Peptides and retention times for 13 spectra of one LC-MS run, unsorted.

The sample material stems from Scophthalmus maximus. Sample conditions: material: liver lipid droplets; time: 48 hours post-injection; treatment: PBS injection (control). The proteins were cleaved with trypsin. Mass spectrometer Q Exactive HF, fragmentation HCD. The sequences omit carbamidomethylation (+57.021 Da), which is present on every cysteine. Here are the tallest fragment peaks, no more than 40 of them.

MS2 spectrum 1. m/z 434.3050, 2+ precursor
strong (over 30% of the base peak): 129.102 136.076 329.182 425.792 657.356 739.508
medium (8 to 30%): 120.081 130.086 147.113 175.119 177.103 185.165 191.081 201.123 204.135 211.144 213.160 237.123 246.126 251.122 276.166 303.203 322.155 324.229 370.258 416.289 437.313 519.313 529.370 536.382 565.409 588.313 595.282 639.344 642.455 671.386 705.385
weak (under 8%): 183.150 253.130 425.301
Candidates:
1) KPLLIVGK - 99%
Peak assignments: 147.113 (y1) | 204.135 (y2) | 303.203 (y3) | 416.289 (y4) | 529.370 (y5) | 642.455 (y6) | 739.508 (y7) | 370.258 (y7^2+) | 565.409 (b5) | 129.102 (y1-H2O) | 130.086 (y1-NH3) | 324.229 (b6-NH3^2+) | 425.301 (parent-H2O^2+) | 425.792 (parent-NH3^2+) | 183.150 (PL-CO internal) | 185.165 (IV-CO internal) | 211.144 (PL internal) | 213.160 (IV internal) | 437.313 (PLLI internal) | 536.382 (PLLIV internal)
Retention time: 18.0 min

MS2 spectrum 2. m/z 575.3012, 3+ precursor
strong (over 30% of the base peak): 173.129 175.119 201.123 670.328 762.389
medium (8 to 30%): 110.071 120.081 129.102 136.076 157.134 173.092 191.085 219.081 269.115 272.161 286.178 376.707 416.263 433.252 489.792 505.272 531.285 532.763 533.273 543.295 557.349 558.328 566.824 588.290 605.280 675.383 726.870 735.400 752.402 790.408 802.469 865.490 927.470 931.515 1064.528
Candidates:
1) SLALFQHHDAVTGTAR - 99%
Peak assignments: 175.119 (y1) | 505.272 (y5) | 675.383 (y7) | 790.408 (y8) | 927.470 (y9) | 1064.528 (y10) | 532.763 (y10^2+) | 670.328 (y12^2+) | 726.870 (y13^2+) | 762.389 (y14^2+) | 201.123 (b2) | 272.161 (b3) | 173.129 (a2) | 173.092 (TA internal) | 110.071 (imm. H) | 120.081 (imm. F)
Retention time: 21.5 min

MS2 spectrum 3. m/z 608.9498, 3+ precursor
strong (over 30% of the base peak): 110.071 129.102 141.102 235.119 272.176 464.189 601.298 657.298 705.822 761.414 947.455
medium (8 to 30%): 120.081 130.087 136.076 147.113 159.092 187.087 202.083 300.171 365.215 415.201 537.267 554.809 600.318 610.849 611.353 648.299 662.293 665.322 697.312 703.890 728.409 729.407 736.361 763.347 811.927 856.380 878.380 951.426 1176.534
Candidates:
1) LWDPHNDPNAQGDAFK - 99%
Peak assignments: 147.113 (y1) | 365.215 (y3) | 537.267 (y5) | 665.322 (y6) | 736.361 (y7) | 947.455 (y9) | 1176.534 (y11) | 657.298 (y12^2+) | 705.822 (y13^2+) | 856.380 (y15^2+) | 300.171 (b2) | 415.201 (b3) | 763.347 (b6) | 878.380 (b7) | 129.102 (y1-H2O) | 130.087 (y1-NH3) | 648.299 (y6-NH3) | 697.312 (y13-NH3^2+) | 272.176 (a2) | 235.119 (PH internal) | 464.189 (DPHN internal) | 110.071 (imm. H) | 120.081 (imm. F) | 159.092 (imm. W)
Retention time: 23.5 min

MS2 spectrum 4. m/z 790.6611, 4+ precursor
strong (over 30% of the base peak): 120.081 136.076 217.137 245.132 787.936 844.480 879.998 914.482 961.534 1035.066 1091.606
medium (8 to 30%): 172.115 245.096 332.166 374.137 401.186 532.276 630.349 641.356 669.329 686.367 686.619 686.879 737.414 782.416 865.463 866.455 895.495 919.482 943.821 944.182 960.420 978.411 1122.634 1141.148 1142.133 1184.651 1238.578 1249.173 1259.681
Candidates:
1) MLSSPM[Oxidation]ESVLFYAITTLHNLLLHQEGAK - 99%
Peak assignments: 532.276 (y5) | 669.329 (y6) | 782.416 (y7) | 895.495 (y8) | 1122.634 (y10) | 1259.681 (y11) | 630.349 (y11^2+) | 686.879 (y12^2+) | 737.414 (y13^2+) | 787.936 (y14^2+) | 844.480 (y15^2+) | 879.998 (y16^2+) | 961.534 (y17^2+) | 641.356 (y17^3+) | 1035.066 (y18^2+) | 1091.606 (y19^2+) | 1141.148 (y20^2+) | 1184.651 (y21^2+) | 1249.173 (y22^2+) | 914.482 (y24^3+) | 245.132 (b2) | 332.166 (b3) | 978.411 (b9) | 1238.578 (b11) | 919.482 (b24^3+) | 401.186 (b4-H2O) | 960.420 (b9-H2O) | 217.137 (a2) | 245.096 (PM[Oxidation] internal) | 374.137 (PM[Oxidation]E internal) | 120.081 (imm. F) | 136.076 (imm. Y)
Retention time: 86.4 min

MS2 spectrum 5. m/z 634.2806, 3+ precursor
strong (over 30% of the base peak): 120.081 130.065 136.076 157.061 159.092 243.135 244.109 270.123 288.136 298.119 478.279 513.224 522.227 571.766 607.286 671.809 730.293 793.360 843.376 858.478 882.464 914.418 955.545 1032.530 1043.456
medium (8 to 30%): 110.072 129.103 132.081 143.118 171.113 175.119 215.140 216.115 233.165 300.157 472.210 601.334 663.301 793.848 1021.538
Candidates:
1) EWGWEAVEALEEHCR - 99%
Peak assignments: 175.119 (y1) | 472.210 (y3) | 730.293 (y5) | 843.376 (y6) | 914.418 (y7) | 1043.456 (y8) | 522.227 (y8^2+) | 571.766 (y9^2+) | 607.286 (y10^2+) | 671.809 (y11^2+) | 793.360 (y13^2+) | 513.224 (y8-H2O^2+) | 663.301 (y11-NH3^2+) | 298.119 (b2-H2O) | 288.136 (a2) | 143.118 (AV-CO internal) | 171.113 (AV internal) | 215.140 (LE-CO internal) | 216.115 (WG-CO internal) | 243.135 (LE internal) | 244.109 (WG internal) | 300.157 (EAV internal) | 110.072 (imm. H) | 159.092 (imm. W)
Retention time: 58.3 min

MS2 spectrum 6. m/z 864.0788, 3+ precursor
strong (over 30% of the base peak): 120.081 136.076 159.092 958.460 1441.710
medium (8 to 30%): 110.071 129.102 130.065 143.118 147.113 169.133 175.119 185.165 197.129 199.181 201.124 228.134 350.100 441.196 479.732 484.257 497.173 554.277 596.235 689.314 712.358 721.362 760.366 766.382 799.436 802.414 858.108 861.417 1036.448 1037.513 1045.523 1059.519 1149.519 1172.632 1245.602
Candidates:
1) M[Oxidation]SDFVPLDDIPVWTPTAGGSEPSR - 99%
Peak assignments: 175.119 (y1) | 689.314 (y7) | 760.366 (y8) | 861.417 (y9) | 958.460 (y10) | 479.732 (y10^2+) | 1059.519 (y11) | 1245.602 (y12) | 1441.710 (y14) | 721.362 (y14^2+) | 350.100 (b3) | 497.173 (b4) | 596.235 (b5) | 1036.448 (b9) | 1149.519 (b10) | 712.358 (y14-H2O^2+) | 169.133 (VP-CO internal) | 197.129 (VP internal) | 484.257 (PVWT internal) | 120.081 (imm. F) | 159.092 (imm. W)
Retention time: 75.5 min

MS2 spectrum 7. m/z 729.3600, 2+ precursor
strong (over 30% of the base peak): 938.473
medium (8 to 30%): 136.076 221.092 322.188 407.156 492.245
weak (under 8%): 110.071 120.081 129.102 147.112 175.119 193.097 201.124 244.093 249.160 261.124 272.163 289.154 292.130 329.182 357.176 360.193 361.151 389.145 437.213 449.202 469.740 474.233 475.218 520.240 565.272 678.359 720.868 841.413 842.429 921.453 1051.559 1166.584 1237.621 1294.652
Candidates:
1) YGADIPYIQDFR - 99%
Peak assignments: 175.119 (y1) | 322.188 (y2) | 437.213 (y3) | 565.272 (y4) | 678.359 (y5) | 841.413 (y6) | 938.473 (y7) | 469.740 (y7^2+) | 1051.559 (y8) | 1166.584 (y9) | 1237.621 (y10) | 1294.652 (y11) | 221.092 (b2) | 292.130 (b3) | 407.156 (b4) | 520.240 (b5) | 921.453 (y7-NH3) | 389.145 (b4-H2O) | 193.097 (a2) | 492.245 (a5) | 244.093 (QD internal) | 261.124 (PY internal) | 357.176 (IQD internal) | 120.081 (imm. F) | 136.076 (imm. Y)
Retention time: 55.0 min

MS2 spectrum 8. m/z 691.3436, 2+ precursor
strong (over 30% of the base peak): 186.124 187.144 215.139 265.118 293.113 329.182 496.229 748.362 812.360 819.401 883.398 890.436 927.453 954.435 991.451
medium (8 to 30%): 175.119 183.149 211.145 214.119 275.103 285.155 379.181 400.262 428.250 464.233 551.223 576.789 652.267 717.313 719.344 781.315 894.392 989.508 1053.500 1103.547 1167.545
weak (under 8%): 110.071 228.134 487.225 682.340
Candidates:
1) TLNVAAPEM[Oxidation]TYR - 99%
Peak assignments: 175.119 (y1) | 812.360 (y6) | 883.398 (y7) | 954.435 (y8) | 1053.500 (y9) | 1167.545 (y10) | 215.139 (b2) | 329.182 (b3) | 428.250 (b4) | 748.362 (y6-CH4SO) | 819.401 (y7-CH4SO) | 890.436 (y8-CH4SO) | 989.508 (y9-CH4SO) | 1103.547 (y10-CH4SO) | 187.144 (a2) | 682.340 (parent-H2O^2+) | 186.124 (NV-CO internal) | 214.119 (NV internal) | 228.134 (LN internal) | 265.118 (TY internal) | 285.155 (NVA internal)
Retention time: 22.6 min

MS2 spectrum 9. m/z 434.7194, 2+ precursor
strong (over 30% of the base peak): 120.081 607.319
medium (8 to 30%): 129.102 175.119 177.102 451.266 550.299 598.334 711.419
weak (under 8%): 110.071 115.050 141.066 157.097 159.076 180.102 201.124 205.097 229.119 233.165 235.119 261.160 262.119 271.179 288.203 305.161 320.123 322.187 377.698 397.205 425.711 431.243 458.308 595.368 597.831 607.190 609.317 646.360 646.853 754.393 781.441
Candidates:
1) GGFGDLFR - 99%
Peak assignments: 175.119 (y1) | 322.187 (y2) | 550.299 (y4) | 607.319 (y5) | 754.393 (y6) | 377.698 (y6^2+) | 115.050 (b2) | 262.119 (b3) | 305.161 (y2-NH3) | 397.205 (y7-H2O^2+) | 425.711 (parent-H2O^2+) | 177.102 (GF-CO internal) | 201.124 (DL-CO internal) | 205.097 (GF internal) | 229.119 (DL internal) | 233.165 (LF-CO internal) | 261.160 (LF internal) | 320.123 (FGD internal) | 120.081 (imm. F)
Retention time: 46.2 min

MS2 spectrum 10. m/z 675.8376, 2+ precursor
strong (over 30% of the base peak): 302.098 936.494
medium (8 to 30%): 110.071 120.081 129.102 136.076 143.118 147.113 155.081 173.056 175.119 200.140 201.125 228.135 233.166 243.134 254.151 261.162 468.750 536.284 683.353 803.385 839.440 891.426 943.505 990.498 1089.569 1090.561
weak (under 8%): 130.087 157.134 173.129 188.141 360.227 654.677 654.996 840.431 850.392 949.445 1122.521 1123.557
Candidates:
1) GDELPGVFPYTR - 99%
Peak assignments: 175.119 (y1) | 536.284 (y4) | 683.353 (y5) | 839.440 (y7) | 936.494 (y8) | 468.750 (y8^2+) | 173.056 (b2) | 302.098 (b3) | 155.081 (PG internal) | 243.134 (EL internal) | 254.151 (PGV internal) | 120.081 (imm. F) | 136.076 (imm. Y)
Retention time: 47.9 min

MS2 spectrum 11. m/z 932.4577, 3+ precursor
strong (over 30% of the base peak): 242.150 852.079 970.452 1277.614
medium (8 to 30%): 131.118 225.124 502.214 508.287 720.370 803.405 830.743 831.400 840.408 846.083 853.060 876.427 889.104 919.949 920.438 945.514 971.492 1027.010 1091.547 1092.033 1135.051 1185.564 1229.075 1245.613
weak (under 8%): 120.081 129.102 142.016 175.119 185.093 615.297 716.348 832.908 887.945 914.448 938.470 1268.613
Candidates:
1) IQPSTSELTSSGESWLM[Oxidation]PKPDVYAR - 99%
Peak assignments: 175.119 (y1) | 508.287 (y4) | 720.370 (y6) | 945.514 (y8) | 832.908 (y14^2+) | 876.427 (y15^2+) | 919.949 (y16^2+) | 970.452 (y17^2+) | 1027.010 (y18^2+) | 1091.547 (y19^2+) | 1135.051 (y20^2+) | 1185.564 (y21^2+) | 1229.075 (y22^2+) | 1277.614 (y23^2+) | 852.079 (y23^3+) | 242.150 (b2) | 887.945 (y16-CH4SO^2+) | 938.470 (y17-CH4SO^2+) | 1245.613 (y23-CH4SO^2+) | 1268.613 (y23-H2O^2+) | 225.124 (b2-NH3) | 185.093 (PS internal) | 502.214 (PSTSE internal) | 615.297 (PSTSEL internal)
Retention time: 49.0 min

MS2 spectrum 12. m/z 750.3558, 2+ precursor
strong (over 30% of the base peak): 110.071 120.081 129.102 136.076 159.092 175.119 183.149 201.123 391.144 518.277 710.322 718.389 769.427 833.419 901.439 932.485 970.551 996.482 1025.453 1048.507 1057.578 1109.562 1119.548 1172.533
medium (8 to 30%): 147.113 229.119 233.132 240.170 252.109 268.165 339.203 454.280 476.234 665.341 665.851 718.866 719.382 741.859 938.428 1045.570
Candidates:
1) WGM[Oxidation]IYDSIPM[Oxidation]VR - 99%
Peak assignments: 175.119 (y1) | 518.277 (y4) | 718.389 (y6) | 833.419 (y7) | 996.482 (y8) | 1109.562 (y9) | 391.144 (b3) | 454.280 (y4-CH4SO) | 932.485 (y8-CH4SO) | 1045.570 (y9-CH4SO) | 136.076 (imm. Y) | 159.092 (imm. W)
Retention time: 48.8 min

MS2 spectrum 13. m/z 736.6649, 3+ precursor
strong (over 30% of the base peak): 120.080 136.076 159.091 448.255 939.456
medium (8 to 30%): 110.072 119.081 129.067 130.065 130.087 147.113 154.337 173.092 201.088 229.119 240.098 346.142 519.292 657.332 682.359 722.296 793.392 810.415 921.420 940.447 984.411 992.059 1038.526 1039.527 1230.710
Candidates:
1) EAYADTAFDWVEQYAPGFK - 90%
Peak assignments: 147.113 (y1) | 448.255 (y4) | 519.292 (y5) | 682.359 (y6) | 810.415 (y7) | 939.456 (y8) | 1038.526 (y9) | 201.088 (b2) | 722.296 (b7) | 130.087 (y1-NH3) | 793.392 (y7-NH3) | 346.142 (b3-H2O) | 173.092 (a2) | 229.119 (VE internal) | 120.080 (imm. F) | 136.076 (imm. Y) | 159.091 (imm. W) | 1039.527 (y9 isotope)
Retention time: 78.0 min